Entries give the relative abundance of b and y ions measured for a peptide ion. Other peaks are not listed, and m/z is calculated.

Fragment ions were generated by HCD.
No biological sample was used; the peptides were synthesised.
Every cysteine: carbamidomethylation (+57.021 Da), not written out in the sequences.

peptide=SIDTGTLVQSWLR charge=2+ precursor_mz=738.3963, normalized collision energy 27
175.119: 16% y1, 201.123: 42% b2, 288.203: 14% y2, 316.150: 32% b3, 417.198: 19% b4, 474.219: 6% b5, 474.282: 14% y3, 501.790: 1% y8²⁺, 530.301: 2% y9²⁺, 561.314: 45% y4,
575.267: 11% b6, 580.825: 5% y10²⁺, 638.338: 7% y11²⁺, 688.351: 9% b7, 689.373: 88% y5, 787.420: 7% b8, 788.441: 100% y6, 901.525: 54% y7, 915.478: 2% b9, 1002.573: 36% y8,
1059.595: 58% y9, 1160.642: 32% y10, 1275.669: 64% y11

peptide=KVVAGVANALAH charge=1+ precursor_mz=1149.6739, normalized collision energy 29
156.077: 6% y1, 227.114: 10% y2, 340.198: 3% y3, 525.278: 17% y5, 554.366: 16% b6, 596.315: 23% y6, 625.403: 18% b7, 739.446: 20% b8, 752.405: 17% y8, 810.483: 50% b9,
823.442: 18% y9, 922.510: 11% y10, 923.567: 65% b10, 994.604: 100% b11

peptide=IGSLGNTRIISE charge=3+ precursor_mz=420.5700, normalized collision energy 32
148.060: 27% y1, 171.113: 19% b2, 235.092: 78% y2, 348.177: 7% y3, 400.225: 12% b8²⁺, 428.250: 16% b5, 456.767: 39% b9²⁺, 545.299: 26% y10²⁺, 573.809: 100% y11²⁺, 799.442: 65% b8,
912.526: 19% b9

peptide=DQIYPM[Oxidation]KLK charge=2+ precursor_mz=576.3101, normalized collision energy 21
244.093: 100% b2, 357.177: 50% b3, 518.797: 50% y8²⁺, 632.380: 100% y5, 795.443: 100% y6

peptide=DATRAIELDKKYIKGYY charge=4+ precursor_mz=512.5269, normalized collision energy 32
182.081: 39% y1, 187.071: 23% b2, 222.614: 4% b4²⁺, 258.132: 6% b5²⁺, 314.674: 2% b6²⁺, 345.145: 7% y2, 354.871: 2% y8³⁺, 379.196: 2% b7²⁺, 402.166: 2% y3, 430.908: 4% y10³⁺,
444.220: 9% b4, 467.755: 7% y7²⁺, 473.922: 2% y11³⁺, 515.257: 31% b5, 530.261: 14% y4, 531.803: 40% y8²⁺, 549.314: 2% b14³⁺, 568.321: 3% b15³⁺, 587.330: 5% y14³⁺, 589.316: 13% y9²⁺,
621.012: 92% y15³⁺, 621.346: 100% b11²⁺, 622.676: 6% b16³⁺, 628.341: 13% b6, 643.345: 9% y5, 644.691: 20% y16³⁺, 645.858: 26% y10²⁺, 702.878: 2% b12²⁺, 710.380: 32% y11²⁺, 757.384: 9% b7,
759.420: 3% b13²⁺, 766.922: 3% y12²⁺, 802.440: 2% y13²⁺, 806.408: 12% y6, 870.468: 4% b8, 934.503: 8% y7, 985.495: 3% b9

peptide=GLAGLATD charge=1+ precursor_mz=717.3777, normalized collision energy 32
134.045: 2% y1, 171.113: 24% b2, 235.092: 32% y2, 242.150: 59% b3, 299.171: 100% b4, 306.130: 16% y3, 412.255: 35% b5, 419.214: 3% y4, 476.235: 2% y5, 483.293: 24% b6,
547.272: 6% y6, 584.340: 6% b7

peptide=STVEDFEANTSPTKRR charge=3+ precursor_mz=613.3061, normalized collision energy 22
189.087: 29% b2, 288.155: 5% b3, 417.198: 7% b4, 480.273: 2% y8²⁺, 515.791: 8% y9²⁺, 532.225: 3% b5, 580.313: 11% y10²⁺, 653.847: 21% y11²⁺, 711.360: 49% y12²⁺, 775.882: 100% y13²⁺,
825.416: 90% y14²⁺, 875.940: 1% y15²⁺

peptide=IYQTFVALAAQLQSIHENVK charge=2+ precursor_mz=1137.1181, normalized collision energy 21
360.224: 20% y3, 405.213: 11% b3, 489.267: 36% y4, 626.326: 84% y5, 653.329: 30% b5, 739.410: 15% y6, 752.398: 29% b6, 823.435: 41% b7, 826.442: 51% y7, 936.519: 39% b8,
954.500: 47% y8, 999.044: 26% y18²⁺, 1007.556: 49% b9, 1064.065: 35% b19²⁺, 1067.584: 49% y9, 1078.593: 29% b10, 1195.643: 62% y10, 1206.652: 13% b11, 1266.680: 100% y11, 1319.736: 29% b12,
1337.717: 75% y12, 1447.794: 23% b13, 1450.801: 34% y13, 1521.838: 51% y14, 1620.907: 26% y15

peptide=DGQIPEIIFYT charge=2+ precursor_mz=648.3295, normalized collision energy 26
120.066: 35% y1, 173.056: 7% b2, 283.129: 76% y2, 301.114: 96% b3, 414.198: 69% b4, 430.197: 10% y3, 543.281: 11% y4, 640.294: 7% b6, 656.365: 6% y5, 753.378: 53% b7,
866.462: 92% b8, 882.461: 48% y7, 995.545: 15% y8, 1013.530: 100% b9, 1176.594: 19% b10

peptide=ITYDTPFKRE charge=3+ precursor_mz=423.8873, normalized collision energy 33
215.139: 9% b2, 290.166: 1% y4²⁺, 304.162: 8% y2, 338.692: 36% y5²⁺, 389.216: 22% y6²⁺, 432.257: 13% y3, 446.730: 7% y7²⁺, 528.261: 15% y8²⁺, 578.785: 14% y9²⁺, 579.325: 22% y4,
676.378: 100% y5, 691.330: 7% b6, 777.425: 43% y6, 892.452: 59% y7, 1055.516: 2% y8

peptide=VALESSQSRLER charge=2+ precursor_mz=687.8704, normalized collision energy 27
171.113: 21% b2, 175.119: 100% y1, 284.197: 17% b3, 304.162: 7% y2, 413.239: 14% b4, 417.246: 14% y3, 438.238: 21% y7²⁺, 481.754: 100% y8²⁺, 546.276: 14% y9²⁺, 602.818: 24% y10²⁺,
638.336: 14% y11²⁺, 958.495: 10% b9, 1091.544: 7% y9, 1200.622: 90% b11

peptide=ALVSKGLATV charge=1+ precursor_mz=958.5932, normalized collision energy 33
185.128: 83% b2, 219.134: 6% y2, 284.197: 50% b3, 371.229: 37% b4, 403.255: 2% y4, 460.277: 2% y5, 499.324: 19% b5, 556.345: 100% b6, 588.372: 45% y6, 669.429: 55% b7,
675.404: 37% y7, 740.466: 38% b8, 774.472: 9% y8, 841.514: 14% b9

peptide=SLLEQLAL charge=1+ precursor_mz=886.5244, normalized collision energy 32
201.123: 85% b2, 314.207: 100% b3, 443.250: 73% b4, 571.309: 81% b5, 684.393: 57% b6

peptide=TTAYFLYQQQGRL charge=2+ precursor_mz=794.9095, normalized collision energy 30
203.103: 18% b2, 274.140: 32% b3, 345.224: 15% y3, 437.203: 14% b4, 473.283: 11% y4, 601.342: 38% y5, 729.400: 58% y6, 892.464: 100% y7, 1005.548: 73% y8, 1152.616: 56% y9,
1315.679: 15% y10, 1386.716: 14% y11